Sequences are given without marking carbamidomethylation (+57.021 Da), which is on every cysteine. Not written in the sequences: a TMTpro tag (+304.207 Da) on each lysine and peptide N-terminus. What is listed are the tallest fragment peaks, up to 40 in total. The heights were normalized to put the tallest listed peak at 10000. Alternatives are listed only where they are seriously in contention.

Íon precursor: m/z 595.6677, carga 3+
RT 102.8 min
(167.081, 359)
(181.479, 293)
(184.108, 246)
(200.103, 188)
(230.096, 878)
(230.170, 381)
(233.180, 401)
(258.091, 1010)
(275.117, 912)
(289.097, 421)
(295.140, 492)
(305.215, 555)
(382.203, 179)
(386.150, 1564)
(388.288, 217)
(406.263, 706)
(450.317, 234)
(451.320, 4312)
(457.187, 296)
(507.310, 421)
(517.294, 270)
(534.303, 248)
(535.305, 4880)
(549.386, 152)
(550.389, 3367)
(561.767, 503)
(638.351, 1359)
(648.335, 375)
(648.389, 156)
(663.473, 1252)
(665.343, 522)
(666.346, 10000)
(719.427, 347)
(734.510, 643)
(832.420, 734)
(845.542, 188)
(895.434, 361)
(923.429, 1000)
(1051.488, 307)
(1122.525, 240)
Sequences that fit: {"TEMPCQALVK": "99%"}
PTMs: only the fixed ones
Chemical formula: C65[13C]14H135N15[15N]4O22S2
Bonds covered: 8 of 9
Taxon: Mus musculus
Order not fixed by the main ion series: P4-C5
Peak labels:
  451.320 y1
  550.389 y2
  663.473 y3
  734.510 y4
  406.263 b1
  535.305 b2
  666.346 b3
  923.429 b5
  1051.488 b6
  1122.525 b7
  845.542 y5-17
  517.294 b2-18
  648.335 b3-18
  507.310 a2
  638.351 a3
  895.434 a5
  200.103 QA internal
  230.096 PC-28 internal
  258.091 PC internal
  289.097 CQ internal
  386.150 PCQ internal
  457.187 PCQA internal
  305.215 intact tag

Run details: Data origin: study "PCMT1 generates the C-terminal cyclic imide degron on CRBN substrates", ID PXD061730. Species listed for the study: Homo sapiens and Mus musculus. Recorded for this sample: run type: fraction series; material: hippocampus; tmt channels: wild type and Crbn knockout mice (4 each); fraction: 10. Enzymatic digestion was performed using trypsin. The fragmentation method was HCD, and the measurements were made on Orbitrap Eclipse.